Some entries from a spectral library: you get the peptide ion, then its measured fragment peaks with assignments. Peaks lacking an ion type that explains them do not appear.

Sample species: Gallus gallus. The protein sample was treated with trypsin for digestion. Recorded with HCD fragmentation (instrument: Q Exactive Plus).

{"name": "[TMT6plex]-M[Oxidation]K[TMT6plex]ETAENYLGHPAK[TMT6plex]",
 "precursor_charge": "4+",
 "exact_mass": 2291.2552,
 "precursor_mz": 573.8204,
 "masses": [110.071, 136.076, 141.102, 167.092, 169.097, 195.087, 230.170, 235.119, 272.686, 341.216, 376.275, 447.312, 518.299, 544.364, 557.821, 558.069, 582.819, 639.839, 721.371, 738.442, 777.916, 806.424],
 "heights": [100, 23, 3, 13, 3, 5, 17, 3, 21, 3, 28, 26, 3, 84, 12, 8, 7, 26, 18, 5, 5, 10],
 "ion": ["imm. H", "imm. Y", "int(PA-CO)", "int(GH-CO)", "int(PA)", "int(GH)", "intact tag", "int(HP)", "y3(2+)", "y4(2+)", "y1", "y2", "b5(2+)", "y3", "prec-CH4SO(4+)", "prec-CH4SO(4+) M+1", "b6(2+)", "b7(2+)", "b8(2+)", "y5", "b9(2+)", "b10(2+)"]}
Probability correct: 99%

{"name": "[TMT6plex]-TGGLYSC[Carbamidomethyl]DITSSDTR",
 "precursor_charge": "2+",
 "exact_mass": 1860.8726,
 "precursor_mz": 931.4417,
 "masses": [112.087, 136.075, 158.092, 175.119, 230.170, 258.155, 259.140, 276.166, 303.222, 331.217, 363.096, 374.166, 388.237, 391.192, 417.267, 445.259, 478.225, 530.349, 548.232, 558.343, 565.257, 666.302, 693.410, 721.406, 779.388, 808.442, 894.414, 922.439, 940.475, 968.468, 1054.439, 1083.495, 1141.481, 1196.573, 1304.543, 1531.662, 1568.694, 1586.718],
 "heights": [3, 2, 6, 14, 21, 2, 7, 100, 6, 10, 2, 2, 4, 2, 2, 10, 2, 9, 2, 14, 3, 5, 4, 14, 20, 4, 2, 8, 2, 2, 2, 23, 5, 5, 6, 6, 2, 13],
 "ion": ["imm. R-NH3", "imm. Y", "y1-NH3", "y1", "intact tag", "y2-H2O", "y2-NH3", "y2", "a1", "b1", "int(SC[Carbamidomethyl]D)", "y3-NH3", "b2", "y3", "a3", "b3", "y4", "a4", "y5-NH3", "b4", "y5", "y6", "a5", "b5", "y7", "b6", "y8", "prec-H2O(2+)", "a7", "b7", "y9", "b8", "y10", "b9", "y11", "y14", "b13-H2O", "b13"]}
Probability correct: 99%

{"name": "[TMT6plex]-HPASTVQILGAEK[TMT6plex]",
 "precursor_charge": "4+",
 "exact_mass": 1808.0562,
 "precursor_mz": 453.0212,
 "masses": [101.071, 102.055, 110.071, 171.112, 214.154, 228.134, 230.170, 232.644, 242.150, 244.157, 268.163, 302.673, 311.678, 339.234, 353.196, 362.202, 367.228, 376.274, 402.731, 411.736, 466.759, 475.765, 487.305, 505.317, 532.309, 535.319, 576.354, 584.300, 604.338, 615.364, 622.348, 633.375, 705.386, 723.396, 746.461, 794.468, 804.458, 822.465, 950.522],
 "heights": [44, 8, 7, 5, 3, 6, 26, 3, 3, 10, 26, 13, 10, 4, 100, 44, 37, 54, 38, 22, 3, 59, 9, 45, 7, 16, 18, 3, 3, 4, 6, 97, 16, 22, 10, 4, 6, 26, 20],
 "ion": ["imm. Q", "imm. E", "imm. H", "int(LG)", "int(QI-CO)", "int(VQ)", "intact tag", "b2(2+)", "int(QI)", "y2-H2O(2+)", "b3(2+)", "b4-H2O(2+)", "b4(2+)", "a1", "b5-H2O(2+)", "b5(2+)", "b1", "y1", "b6-H2O(2+)", "b6(2+)", "b7-H2O(2+)", "b7(2+)", "y2-H2O", "y2", "b8(2+)", "b3", "y3", "int(PASTVQ)", "b4-H2O", "y4-H2O", "b4", "y4", "b5-H2O", "b5", "y5", "a6", "b6-H2O", "b6", "b7"]}
Probability correct: 99%

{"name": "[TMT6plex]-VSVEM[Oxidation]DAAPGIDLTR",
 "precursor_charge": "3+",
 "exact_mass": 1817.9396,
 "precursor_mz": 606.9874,
 "masses": [102.055, 155.081, 158.092, 175.118, 230.169, 235.073, 259.074, 259.139, 263.068, 268.165, 276.166, 277.084, 286.139, 301.243, 329.237, 334.107, 374.101, 383.192, 386.221, 389.250, 392.111, 416.270, 443.247, 487.344, 497.327, 504.277, 515.338, 617.362, 644.379, 674.382, 727.413, 753.416, 754.407, 771.433, 906.439, 977.476, 984.516, 1048.519],
 "heights": [4, 15, 3, 14, 8, 3, 13, 4, 24, 5, 4, 15, 3, 3, 11, 4, 12, 15, 24, 27, 8, 21, 5, 10, 8, 13, 59, 6, 66, 38, 5, 3, 7, 100, 20, 6, 5, 4],
 "ion": ["imm. E", "int(PG)", "y1-NH3", "y1", "intact tag", "int(M[Oxidation]D-CO)", "int(EM[Oxidation]-H2O)", "y2-NH3", "int(M[Oxidation]D)", "int(PGI)", "y2", "int(EM[Oxidation])", "int(GID)", "a1", "b1", "int(M[Oxidation]DA)", "int(EM[Oxidation]D-H2O)", "int(PGID)", "y7(2+)", "y3", "int(EM[Oxidation]D)", "b2", "int(IDLT)", "a3", "b3-H2O", "y4", "b3", "y5", "b4", "y6", "b5-CH4SO", "y7-H2O", "y7-NH3", "y7", "b6", "b7", "b8-CH4SO", "b8"]}
Probability correct: 99%